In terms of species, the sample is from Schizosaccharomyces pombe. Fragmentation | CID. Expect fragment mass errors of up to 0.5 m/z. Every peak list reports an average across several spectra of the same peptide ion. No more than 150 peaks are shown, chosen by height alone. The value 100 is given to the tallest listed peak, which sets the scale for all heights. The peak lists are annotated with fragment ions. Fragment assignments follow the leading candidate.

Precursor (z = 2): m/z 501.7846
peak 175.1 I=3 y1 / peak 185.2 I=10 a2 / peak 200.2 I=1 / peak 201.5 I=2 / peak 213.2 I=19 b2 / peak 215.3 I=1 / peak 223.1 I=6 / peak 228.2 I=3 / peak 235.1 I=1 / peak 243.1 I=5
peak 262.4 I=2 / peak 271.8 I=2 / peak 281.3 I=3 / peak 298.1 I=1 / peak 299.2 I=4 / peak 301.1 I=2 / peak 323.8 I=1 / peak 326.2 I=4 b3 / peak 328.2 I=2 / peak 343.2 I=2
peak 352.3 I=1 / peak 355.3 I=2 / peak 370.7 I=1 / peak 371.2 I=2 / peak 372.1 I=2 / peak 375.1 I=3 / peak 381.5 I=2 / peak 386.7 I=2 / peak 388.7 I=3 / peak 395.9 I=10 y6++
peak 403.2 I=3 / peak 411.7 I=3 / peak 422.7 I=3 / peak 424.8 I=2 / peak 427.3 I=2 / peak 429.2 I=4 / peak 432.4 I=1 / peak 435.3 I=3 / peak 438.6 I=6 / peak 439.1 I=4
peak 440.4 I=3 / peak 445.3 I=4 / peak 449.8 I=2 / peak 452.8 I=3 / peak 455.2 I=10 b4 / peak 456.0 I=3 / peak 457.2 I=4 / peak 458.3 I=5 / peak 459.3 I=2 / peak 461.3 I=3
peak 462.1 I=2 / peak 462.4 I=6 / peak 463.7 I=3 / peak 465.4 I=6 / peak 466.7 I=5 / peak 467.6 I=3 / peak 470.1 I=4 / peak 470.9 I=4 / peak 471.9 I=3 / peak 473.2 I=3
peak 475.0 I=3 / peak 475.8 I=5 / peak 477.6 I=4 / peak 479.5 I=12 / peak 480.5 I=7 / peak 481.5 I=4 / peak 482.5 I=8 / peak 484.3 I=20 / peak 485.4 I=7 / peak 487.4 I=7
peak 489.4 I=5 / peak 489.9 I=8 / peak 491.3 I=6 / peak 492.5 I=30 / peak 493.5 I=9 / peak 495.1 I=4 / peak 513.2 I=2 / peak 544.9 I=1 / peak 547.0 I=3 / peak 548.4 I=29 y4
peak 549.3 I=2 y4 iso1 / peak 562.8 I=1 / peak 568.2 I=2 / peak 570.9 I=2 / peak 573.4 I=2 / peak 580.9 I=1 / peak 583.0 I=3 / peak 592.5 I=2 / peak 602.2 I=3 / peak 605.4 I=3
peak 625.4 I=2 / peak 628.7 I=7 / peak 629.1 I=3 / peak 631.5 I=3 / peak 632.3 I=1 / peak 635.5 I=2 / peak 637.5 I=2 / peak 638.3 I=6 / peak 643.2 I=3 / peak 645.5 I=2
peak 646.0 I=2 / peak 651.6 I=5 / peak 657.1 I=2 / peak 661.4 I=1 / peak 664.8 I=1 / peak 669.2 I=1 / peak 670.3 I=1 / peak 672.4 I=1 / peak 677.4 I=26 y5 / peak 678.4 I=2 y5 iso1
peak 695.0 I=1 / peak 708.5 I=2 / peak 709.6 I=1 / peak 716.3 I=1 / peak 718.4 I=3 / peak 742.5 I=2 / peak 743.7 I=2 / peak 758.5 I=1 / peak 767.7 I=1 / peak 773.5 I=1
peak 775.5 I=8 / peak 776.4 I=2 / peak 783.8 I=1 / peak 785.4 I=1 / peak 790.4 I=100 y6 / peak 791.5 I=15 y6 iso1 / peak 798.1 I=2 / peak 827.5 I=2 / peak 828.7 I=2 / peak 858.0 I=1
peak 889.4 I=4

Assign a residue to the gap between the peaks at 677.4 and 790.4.
The gap comes to 113.0. The residue that fits is leucine or isoleucine (L/I), residue mass 113.1.

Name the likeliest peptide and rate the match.
1) IVIEPFER	0.95

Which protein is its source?
Uncharacterized protein C4B3.03c (SPCC4B3.03c, Q9USJ3), residues 603 to 610.

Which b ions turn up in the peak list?
b2, b3 and b4.